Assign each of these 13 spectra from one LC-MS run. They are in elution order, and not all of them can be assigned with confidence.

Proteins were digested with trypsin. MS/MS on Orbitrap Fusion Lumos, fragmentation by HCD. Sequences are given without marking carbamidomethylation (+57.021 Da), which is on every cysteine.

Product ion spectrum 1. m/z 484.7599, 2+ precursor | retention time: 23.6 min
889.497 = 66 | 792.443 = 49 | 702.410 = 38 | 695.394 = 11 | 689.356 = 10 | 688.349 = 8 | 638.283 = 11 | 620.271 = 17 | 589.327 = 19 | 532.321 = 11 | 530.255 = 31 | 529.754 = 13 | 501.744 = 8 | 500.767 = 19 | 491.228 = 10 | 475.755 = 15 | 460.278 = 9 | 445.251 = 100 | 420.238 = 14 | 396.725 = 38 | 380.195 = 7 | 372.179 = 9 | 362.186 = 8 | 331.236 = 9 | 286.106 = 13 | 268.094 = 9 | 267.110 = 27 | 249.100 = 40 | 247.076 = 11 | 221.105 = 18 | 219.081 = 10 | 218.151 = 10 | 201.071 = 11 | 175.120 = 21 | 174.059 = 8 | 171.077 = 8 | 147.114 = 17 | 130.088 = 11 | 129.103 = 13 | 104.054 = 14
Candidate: EHIEELAK [0.99]
Share of listed intensity explained: 37%
Ions assigned: 147.114 -> y1, 218.151 -> y2, 331.236 -> y3, 460.278 -> y4, 589.327 -> y5, 702.410 -> y6, 420.238 -> y7++, 267.110 -> b2, 380.195 -> b3, 638.283 -> b5, 129.103 -> y1-H2O, 130.088 -> y1-NH3, 249.100 -> b2-H2O, 362.186 -> b3-H2O, 491.228 -> b4-H2O, 620.271 -> b5-H2O, 475.755 -> prec-H2O++, 372.179 -> int IEE

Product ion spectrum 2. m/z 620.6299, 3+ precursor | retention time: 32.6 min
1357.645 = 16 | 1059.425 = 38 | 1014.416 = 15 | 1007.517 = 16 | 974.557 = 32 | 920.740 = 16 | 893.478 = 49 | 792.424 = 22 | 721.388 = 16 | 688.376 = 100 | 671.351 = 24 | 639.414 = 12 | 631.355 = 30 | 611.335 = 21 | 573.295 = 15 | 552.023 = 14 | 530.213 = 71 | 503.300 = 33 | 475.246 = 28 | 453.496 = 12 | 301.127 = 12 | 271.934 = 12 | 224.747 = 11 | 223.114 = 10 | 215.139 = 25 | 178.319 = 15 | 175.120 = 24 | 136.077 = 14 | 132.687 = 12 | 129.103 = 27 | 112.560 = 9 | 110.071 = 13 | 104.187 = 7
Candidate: IDHHPNDDDLGQNTIR [0.90]
Share of listed intensity explained: 48%
Ions assigned: 175.120 -> y1, 503.300 -> y4, 631.355 -> y5, 688.376 -> y6, 1357.645 -> y12, 1059.425 -> b9, 530.213 -> b9++, 671.351 -> y6-NH3, 215.139 -> int TI, 110.071 -> H immonium

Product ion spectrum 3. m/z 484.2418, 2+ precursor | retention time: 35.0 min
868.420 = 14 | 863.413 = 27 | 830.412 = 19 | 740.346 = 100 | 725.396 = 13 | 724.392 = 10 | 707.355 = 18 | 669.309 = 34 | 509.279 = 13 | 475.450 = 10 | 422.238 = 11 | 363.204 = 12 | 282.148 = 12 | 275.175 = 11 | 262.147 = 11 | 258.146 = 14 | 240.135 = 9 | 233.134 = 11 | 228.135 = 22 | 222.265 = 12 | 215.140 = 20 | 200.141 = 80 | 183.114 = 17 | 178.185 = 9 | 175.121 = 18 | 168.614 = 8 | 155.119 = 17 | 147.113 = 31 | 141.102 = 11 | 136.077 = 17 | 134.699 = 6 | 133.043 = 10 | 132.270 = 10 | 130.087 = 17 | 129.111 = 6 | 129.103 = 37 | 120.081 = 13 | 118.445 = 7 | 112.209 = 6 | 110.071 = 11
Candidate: NLACSFQK [0.99]
Share of listed intensity explained: 55%
Ions assigned: 147.113 -> y1, 275.175 -> y2, 422.238 -> y3, 509.279 -> y4, 669.309 -> y5, 740.346 -> y6, 228.135 -> b2, 129.103 -> y1-H2O, 130.087 -> y1-NH3, 258.146 -> y2-NH3, 282.148 -> b3-NH3, 200.141 -> a2, 120.081 -> F immonium, 133.043 -> C(cam) immonium

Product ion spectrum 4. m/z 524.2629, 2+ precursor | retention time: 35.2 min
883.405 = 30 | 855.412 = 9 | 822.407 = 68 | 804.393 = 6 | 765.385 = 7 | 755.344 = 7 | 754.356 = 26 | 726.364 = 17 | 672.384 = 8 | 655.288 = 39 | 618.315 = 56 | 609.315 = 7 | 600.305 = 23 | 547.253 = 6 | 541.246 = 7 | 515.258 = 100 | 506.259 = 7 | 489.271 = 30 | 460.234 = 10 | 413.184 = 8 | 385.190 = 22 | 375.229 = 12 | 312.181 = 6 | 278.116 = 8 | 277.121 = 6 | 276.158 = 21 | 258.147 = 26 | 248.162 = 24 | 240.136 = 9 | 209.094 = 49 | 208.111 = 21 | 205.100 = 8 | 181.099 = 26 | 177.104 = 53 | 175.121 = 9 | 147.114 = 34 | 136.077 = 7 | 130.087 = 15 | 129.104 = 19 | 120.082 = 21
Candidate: QPGFENVEK [0.99]
Share of listed intensity explained: 81%
Ions assigned: 147.114 -> y1, 276.158 -> y2, 375.229 -> y3, 489.271 -> y4, 618.315 -> y5, 765.385 -> y6, 822.407 -> y7, 460.234 -> y8++, 129.104 -> y1-H2O, 130.087 -> y1-NH3, 258.147 -> y2-H2O, 600.305 -> y5-H2O, 804.393 -> y7-H2O, 208.111 -> b2-H2O, 209.094 -> b2-NH3, 413.184 -> b4-NH3, 541.246 -> b5-H2O, 655.288 -> b6-H2O, 754.356 -> b7-H2O, 755.344 -> b7-NH3, 883.405 -> b8-H2O, 515.258 -> prec-H2O++, 177.104 -> int GF-CO, 205.100 -> int GF, 277.121 -> int FE, 120.082 -> F immonium

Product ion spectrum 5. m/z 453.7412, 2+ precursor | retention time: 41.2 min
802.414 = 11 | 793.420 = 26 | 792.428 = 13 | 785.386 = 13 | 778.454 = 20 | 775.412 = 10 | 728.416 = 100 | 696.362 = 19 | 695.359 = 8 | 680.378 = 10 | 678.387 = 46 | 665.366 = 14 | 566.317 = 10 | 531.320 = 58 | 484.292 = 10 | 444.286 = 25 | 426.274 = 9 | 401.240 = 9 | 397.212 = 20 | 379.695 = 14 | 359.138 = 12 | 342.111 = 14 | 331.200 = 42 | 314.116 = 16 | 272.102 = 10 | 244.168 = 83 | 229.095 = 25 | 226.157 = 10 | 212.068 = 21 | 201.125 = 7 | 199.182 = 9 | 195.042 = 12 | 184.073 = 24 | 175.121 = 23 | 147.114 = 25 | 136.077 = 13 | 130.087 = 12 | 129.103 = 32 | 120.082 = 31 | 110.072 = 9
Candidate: NNFSLSPK [0.99]
Share of listed intensity explained: 53%
Ions assigned: 147.114 -> y1, 244.168 -> y2, 331.200 -> y3, 444.286 -> y4, 531.320 -> y5, 678.387 -> y6, 792.428 -> y7, 229.095 -> b2, 129.103 -> y1-H2O, 130.087 -> y1-NH3, 226.157 -> y2-H2O, 426.274 -> y4-H2O, 775.412 -> y7-NH3, 212.068 -> b2-NH3, 359.138 -> b3-NH3, 201.125 -> int SL, 120.082 -> F immonium

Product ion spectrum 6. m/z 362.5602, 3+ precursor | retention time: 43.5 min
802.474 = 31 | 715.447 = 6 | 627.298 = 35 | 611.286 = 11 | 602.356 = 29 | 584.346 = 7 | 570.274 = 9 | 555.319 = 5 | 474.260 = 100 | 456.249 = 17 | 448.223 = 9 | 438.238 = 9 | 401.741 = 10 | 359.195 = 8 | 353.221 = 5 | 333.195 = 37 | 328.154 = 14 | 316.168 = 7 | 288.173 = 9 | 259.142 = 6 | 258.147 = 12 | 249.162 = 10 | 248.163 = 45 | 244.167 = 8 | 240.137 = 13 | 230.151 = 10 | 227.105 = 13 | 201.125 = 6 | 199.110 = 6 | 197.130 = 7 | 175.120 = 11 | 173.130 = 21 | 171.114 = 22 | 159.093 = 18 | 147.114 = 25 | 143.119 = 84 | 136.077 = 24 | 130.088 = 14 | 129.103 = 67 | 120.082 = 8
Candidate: IGISLKPETK [0.99]
Share of listed intensity explained: 72%
Ions assigned: 147.114 -> y1, 248.163 -> y2, 474.260 -> y4, 602.356 -> y5, 715.447 -> y6, 802.474 -> y7, 401.741 -> y7++, 171.114 -> b2, 129.103 -> y1-H2O, 130.088 -> y1-NH3, 230.151 -> y2-H2O, 359.195 -> y3-H2O, 456.249 -> y4-H2O, 584.346 -> y5-H2O, 353.221 -> b4-H2O, 143.119 -> a2, 173.130 -> int IS-CO, 199.110 -> int PE-CO, 201.125 -> int IS, 227.105 -> int PE, 240.137 -> int GIS-H2O, 258.147 -> int GIS, 328.154 -> int PET

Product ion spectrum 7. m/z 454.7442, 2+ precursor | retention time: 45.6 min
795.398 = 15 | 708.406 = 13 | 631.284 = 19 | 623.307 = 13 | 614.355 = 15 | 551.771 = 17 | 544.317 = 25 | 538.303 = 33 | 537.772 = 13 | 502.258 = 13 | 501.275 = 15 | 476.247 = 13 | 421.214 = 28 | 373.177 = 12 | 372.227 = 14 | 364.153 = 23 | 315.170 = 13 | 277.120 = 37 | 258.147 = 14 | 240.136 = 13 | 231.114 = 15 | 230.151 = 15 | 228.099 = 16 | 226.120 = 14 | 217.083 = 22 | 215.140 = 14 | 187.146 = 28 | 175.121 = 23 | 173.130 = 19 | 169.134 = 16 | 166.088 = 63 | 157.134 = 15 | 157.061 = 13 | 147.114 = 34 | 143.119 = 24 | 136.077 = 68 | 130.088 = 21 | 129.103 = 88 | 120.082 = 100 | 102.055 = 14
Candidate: LKESGVEF [0.65]
Ions assigned: 166.088 -> y1, 795.398 -> y7, 258.147 -> b5++, 614.355 -> b6, 277.120 -> y2-H2O, 102.055 -> E immonium, 120.082 -> F immonium

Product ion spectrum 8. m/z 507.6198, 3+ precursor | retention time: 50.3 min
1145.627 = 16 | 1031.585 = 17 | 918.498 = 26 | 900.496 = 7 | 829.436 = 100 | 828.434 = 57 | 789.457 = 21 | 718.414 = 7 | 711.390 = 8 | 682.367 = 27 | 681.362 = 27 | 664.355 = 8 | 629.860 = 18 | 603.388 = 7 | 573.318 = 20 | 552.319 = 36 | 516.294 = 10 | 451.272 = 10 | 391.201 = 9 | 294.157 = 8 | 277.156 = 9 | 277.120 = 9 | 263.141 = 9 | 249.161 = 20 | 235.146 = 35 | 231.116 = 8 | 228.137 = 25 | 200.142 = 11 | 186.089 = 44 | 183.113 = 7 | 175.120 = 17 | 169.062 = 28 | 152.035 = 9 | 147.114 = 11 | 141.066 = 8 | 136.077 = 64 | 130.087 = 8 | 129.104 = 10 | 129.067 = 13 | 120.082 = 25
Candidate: VYINLEADKNTIK [0.99]
Share of listed intensity explained: 38%
Ions assigned: 147.114 -> y1, 603.388 -> y5, 718.414 -> y6, 789.457 -> y7, 918.498 -> y8, 1031.585 -> y9, 516.294 -> y9++, 1145.627 -> y10, 573.318 -> y10++, 629.860 -> y11++, 711.390 -> y12++, 263.141 -> b2, 129.104 -> y1-H2O, 130.087 -> y1-NH3, 900.496 -> y8-H2O, 235.146 -> a2, 391.201 -> int YIN, 136.077 -> Y immonium

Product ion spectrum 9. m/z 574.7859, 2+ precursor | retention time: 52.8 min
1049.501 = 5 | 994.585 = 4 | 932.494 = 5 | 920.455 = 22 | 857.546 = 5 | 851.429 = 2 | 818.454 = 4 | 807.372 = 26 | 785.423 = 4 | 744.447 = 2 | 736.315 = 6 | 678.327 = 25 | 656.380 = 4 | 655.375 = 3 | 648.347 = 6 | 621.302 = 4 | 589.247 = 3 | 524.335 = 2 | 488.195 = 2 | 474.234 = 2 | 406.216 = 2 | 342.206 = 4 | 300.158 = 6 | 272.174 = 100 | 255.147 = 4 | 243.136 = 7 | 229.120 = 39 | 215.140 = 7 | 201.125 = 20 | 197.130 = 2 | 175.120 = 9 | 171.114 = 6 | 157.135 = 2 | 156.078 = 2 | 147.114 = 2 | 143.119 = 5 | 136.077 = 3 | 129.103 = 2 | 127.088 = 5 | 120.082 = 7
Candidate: VEIEGFSDPR [0.99]
Share of listed intensity explained: 77%
Ions assigned: 175.120 -> y1, 272.174 -> y2, 474.234 -> y4, 621.302 -> y5, 678.327 -> y6, 807.372 -> y7, 920.455 -> y8, 1049.501 -> y9, 229.120 -> b2, 342.206 -> b3, 255.147 -> y2-NH3, 201.125 -> a2, 215.140 -> int EI-CO, 243.136 -> int EI, 300.158 -> int IEG, 120.082 -> F immonium

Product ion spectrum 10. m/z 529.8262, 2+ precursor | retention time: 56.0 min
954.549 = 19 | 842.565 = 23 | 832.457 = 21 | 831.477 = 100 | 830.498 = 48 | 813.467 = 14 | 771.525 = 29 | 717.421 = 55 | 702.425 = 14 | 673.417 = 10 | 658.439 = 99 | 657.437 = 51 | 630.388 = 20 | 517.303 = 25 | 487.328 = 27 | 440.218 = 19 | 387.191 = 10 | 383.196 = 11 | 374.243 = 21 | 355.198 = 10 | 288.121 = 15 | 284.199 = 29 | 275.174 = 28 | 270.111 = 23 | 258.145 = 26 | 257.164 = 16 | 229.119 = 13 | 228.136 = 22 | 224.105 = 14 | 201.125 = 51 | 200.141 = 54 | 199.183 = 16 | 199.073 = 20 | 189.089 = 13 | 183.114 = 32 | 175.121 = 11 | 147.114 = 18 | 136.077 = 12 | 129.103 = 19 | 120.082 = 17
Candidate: ESALGILVQK with an M+1 precursor [0.90]
Share of listed intensity explained: 41%
Ions assigned: 147.114 -> y1, 275.174 -> y2, 374.243 -> y3, 487.328 -> y4, 657.437 -> y6, 288.121 -> b3, 129.103 -> y1-H2O, 257.164 -> y2-H2O, 258.145 -> y2-NH3, 199.073 -> b2-H2O, 270.111 -> b3-H2O, 383.196 -> b4-H2O, 440.218 -> b5-H2O, 189.089 -> a2, 284.199 -> int LGI, 658.439 -> y6 M+1

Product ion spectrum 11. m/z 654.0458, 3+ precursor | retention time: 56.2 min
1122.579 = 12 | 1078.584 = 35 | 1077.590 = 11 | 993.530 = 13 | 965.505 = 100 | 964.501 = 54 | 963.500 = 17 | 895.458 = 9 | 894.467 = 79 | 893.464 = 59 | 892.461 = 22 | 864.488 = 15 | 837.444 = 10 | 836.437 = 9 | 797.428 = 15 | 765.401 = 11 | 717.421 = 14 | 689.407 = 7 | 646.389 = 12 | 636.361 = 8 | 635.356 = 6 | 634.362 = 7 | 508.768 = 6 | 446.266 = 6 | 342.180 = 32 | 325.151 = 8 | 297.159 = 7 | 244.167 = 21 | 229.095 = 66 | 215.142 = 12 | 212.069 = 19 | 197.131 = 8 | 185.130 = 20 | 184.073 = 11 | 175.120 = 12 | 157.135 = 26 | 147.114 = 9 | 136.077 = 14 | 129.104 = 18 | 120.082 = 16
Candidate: QLTHLLIGSSLYDFKPK [0.90]
Share of listed intensity explained: 20%
Ions assigned: 147.114 -> y1, 244.167 -> y2, 634.362 -> y5, 797.428 -> y6, 129.104 -> y1-H2O, 893.464 -> y7-NH3, 689.407 -> b6-NH3, 120.082 -> F immonium, 136.077 -> Y immonium

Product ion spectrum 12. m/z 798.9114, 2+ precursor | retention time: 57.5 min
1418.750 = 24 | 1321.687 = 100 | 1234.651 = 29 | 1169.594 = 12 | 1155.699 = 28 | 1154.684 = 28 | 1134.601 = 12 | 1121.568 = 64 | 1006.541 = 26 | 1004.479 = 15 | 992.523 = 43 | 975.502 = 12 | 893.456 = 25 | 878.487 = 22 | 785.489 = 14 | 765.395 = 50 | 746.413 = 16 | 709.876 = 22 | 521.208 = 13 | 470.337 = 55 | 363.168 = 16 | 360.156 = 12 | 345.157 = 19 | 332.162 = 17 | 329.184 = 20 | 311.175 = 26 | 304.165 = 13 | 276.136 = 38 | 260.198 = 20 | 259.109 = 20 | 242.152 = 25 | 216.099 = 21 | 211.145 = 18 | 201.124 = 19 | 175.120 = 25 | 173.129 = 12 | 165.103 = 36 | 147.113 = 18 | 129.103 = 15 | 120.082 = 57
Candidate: FQSLENLNSFIER [0.99]
Share of listed intensity explained: 57%
Ions assigned: 175.120 -> y1, 304.165 -> y2, 765.395 -> y6, 878.487 -> y7, 992.523 -> y8, 1121.568 -> y9, 1234.651 -> y10, 1321.687 -> y11, 276.136 -> b2, 363.168 -> b3, 975.502 -> y8-NH3, 259.109 -> b2-NH3, 345.157 -> b3-H2O, 173.129 -> int SL-CO, 201.124 -> int SL, 216.099 -> int QS, 311.175 -> int QSL-H2O, 329.184 -> int QSL, 120.082 -> F immonium

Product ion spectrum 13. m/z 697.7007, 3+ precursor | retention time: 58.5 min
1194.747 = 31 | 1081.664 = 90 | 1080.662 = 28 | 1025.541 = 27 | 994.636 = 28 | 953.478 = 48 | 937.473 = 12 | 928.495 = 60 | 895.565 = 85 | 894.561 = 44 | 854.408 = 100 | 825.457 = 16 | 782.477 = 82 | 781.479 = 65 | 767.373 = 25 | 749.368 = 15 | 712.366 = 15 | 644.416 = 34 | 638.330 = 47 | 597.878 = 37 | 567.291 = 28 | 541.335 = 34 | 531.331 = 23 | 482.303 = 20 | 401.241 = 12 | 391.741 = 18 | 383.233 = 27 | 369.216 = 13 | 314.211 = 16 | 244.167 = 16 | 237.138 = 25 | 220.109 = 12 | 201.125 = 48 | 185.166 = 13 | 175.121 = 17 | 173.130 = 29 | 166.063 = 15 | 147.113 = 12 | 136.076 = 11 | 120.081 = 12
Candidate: VLEQNQLEAIVSEAYQTR [0.99]
Share of listed intensity explained: 30%
Ions assigned: 175.121 -> y1, 567.291 -> y4, 638.330 -> y5, 767.373 -> y6, 854.408 -> y7, 953.478 -> y8, 712.366 -> b6, 825.457 -> b7, 1025.541 -> b9, 749.368 -> y6-H2O, 937.473 -> b8-NH3, 185.166 -> a2, 314.211 -> a3, 136.076 -> Y immonium